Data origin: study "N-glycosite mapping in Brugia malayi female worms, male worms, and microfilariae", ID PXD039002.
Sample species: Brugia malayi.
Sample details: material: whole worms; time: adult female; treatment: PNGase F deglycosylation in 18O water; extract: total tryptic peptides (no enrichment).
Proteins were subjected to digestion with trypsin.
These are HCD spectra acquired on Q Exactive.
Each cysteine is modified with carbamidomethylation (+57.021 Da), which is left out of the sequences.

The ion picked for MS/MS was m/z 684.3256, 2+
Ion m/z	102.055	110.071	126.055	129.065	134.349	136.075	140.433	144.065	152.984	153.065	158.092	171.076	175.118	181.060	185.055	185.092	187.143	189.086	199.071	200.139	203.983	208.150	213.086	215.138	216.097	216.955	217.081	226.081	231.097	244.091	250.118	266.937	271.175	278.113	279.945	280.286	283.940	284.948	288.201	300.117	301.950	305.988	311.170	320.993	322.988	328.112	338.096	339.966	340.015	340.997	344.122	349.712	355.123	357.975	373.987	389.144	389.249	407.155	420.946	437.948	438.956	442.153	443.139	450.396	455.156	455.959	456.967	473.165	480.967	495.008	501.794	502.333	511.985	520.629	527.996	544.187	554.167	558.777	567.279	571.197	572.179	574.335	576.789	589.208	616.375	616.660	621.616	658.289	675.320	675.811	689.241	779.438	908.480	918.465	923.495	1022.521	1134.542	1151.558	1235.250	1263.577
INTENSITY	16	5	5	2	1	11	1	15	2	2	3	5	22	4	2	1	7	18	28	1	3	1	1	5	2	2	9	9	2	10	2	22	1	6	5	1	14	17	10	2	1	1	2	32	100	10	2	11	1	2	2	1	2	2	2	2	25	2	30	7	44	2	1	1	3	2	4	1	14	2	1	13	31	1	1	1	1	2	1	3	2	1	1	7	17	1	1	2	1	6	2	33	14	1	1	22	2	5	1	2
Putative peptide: DTENEYNITLR (firm)
PTMs: none | Cleavages seen: 9 of 10 | From protein: Major antigen (Bma-lfi-1.2, A0A4E9EQ38) | Taxon: Brugia malayi | Neutral mass: 1366.637 Da | Order not shown by the fragments: D1-T2
Fragment matches: 102.055: immonium E; 136.075: immonium Y; 158.092: y1-NH3; 175.118: y1; 189.086: a2; 199.071: b2-H2O; 217.081: b2; 271.175: y2-NH3; 288.201: y2; 328.112: b3-H2O; 389.144: internal NEY-H2O; 389.249: y3; 407.155: internal NEY; 442.153: b4-H2O; 443.139: b4-NH3; 502.333: y4; 567.279: y9-H2O^2+; 571.197: b5-H2O; 572.179: b5-NH3; 589.208: b5; 616.375: y5; 675.320: precursor-H2O^2+; 675.811: precursor-NH3^2+; 779.438: y6; 908.480: y7; 1022.521: y8; 1134.542: y9-NH3; 1151.558: y9